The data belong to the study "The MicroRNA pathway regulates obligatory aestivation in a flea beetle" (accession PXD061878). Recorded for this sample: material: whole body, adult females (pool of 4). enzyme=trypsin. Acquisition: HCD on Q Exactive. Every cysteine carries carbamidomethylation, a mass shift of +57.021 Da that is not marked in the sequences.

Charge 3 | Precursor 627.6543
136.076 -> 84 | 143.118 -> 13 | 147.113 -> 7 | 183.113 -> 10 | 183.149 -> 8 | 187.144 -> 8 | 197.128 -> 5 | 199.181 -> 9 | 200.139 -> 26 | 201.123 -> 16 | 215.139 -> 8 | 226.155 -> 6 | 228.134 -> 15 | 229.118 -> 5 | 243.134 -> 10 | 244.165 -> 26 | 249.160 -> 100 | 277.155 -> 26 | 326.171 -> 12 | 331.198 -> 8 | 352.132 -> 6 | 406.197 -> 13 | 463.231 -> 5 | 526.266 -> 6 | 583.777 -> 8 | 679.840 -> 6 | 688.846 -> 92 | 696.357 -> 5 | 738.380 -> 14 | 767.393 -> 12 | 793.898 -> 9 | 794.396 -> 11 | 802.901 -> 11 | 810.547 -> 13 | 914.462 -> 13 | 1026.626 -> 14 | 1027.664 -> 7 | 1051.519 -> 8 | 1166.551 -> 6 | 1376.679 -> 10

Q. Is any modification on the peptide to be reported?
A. The answer is no.

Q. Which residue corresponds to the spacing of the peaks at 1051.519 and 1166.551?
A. With a residue mass of 115.027, aspartate (D) matches the gap of 115.032.

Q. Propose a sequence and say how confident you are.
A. YIEVPLDHFATYTSPK
Confidence: very strong
Alternatives: -

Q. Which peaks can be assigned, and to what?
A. 136.076 (Imm-Y), 147.113 (y1), 197.128 (int(VP)), 201.123 (int(EV-CO)), 215.139 (int(IE-CO)), 226.155 (y2-H2O), 229.118 (int(EV)), 243.134 (int(IE)), 244.165 (y2), 249.160 (a2), 277.155 (b2), 326.171 (int(EVP)), 331.198 (y3), 406.197 (b3), 463.231 (int(PLDH)), 526.266 (y9 2+), 583.777 (y10 2+), 679.840 (y12-H2O 2+), 688.846 (y12 2+), 696.357 (y6), 738.380 (y13 2+), 767.393 (y7), 793.898 (y14-H2O 2+), 794.396 (y14-NH3 2+), 802.901 (y14 2+), 914.462 (y8), 1051.519 (y9), 1166.551 (y10), 1376.679 (y12)

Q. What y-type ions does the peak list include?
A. y1, y2, y3, y6, y7, y8, y9, y10, y12, y13 and y14.